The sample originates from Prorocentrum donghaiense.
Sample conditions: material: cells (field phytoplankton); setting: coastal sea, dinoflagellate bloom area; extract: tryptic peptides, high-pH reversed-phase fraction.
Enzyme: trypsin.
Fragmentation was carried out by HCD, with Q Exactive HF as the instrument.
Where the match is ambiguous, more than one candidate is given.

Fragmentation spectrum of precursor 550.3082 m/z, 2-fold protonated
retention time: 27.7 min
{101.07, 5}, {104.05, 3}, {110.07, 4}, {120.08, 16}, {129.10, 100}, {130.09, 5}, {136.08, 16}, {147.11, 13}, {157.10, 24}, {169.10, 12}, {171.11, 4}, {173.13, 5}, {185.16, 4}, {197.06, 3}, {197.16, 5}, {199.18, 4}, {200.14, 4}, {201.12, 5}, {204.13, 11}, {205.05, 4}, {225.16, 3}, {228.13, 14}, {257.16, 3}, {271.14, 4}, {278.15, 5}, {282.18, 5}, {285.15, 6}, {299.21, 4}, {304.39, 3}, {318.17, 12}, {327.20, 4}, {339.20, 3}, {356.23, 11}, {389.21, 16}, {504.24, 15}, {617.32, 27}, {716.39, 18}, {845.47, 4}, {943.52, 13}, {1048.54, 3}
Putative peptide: GVGGLVLDANGK
Reliability: 99%
Could also be: none close
Calculated monoisotopic mass: 1098.6033 Da | Explained intensity: 67% | Backbone bonds with an ion: 9 of 11 | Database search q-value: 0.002 | Precursor neutral mass: 1098.602 Da
Annotation: 147.11 y1, 204.13 y2, 318.17 y3, 389.21 y4, 504.24 y5, 617.32 y6, 716.39 y7, 943.52 y10, 157.10 b2, 271.14 b4, 130.09 y1-NH3, 129.10 a2, 171.11 internal-GL, 228.13 internal-GGL, 327.20 internal-VGGL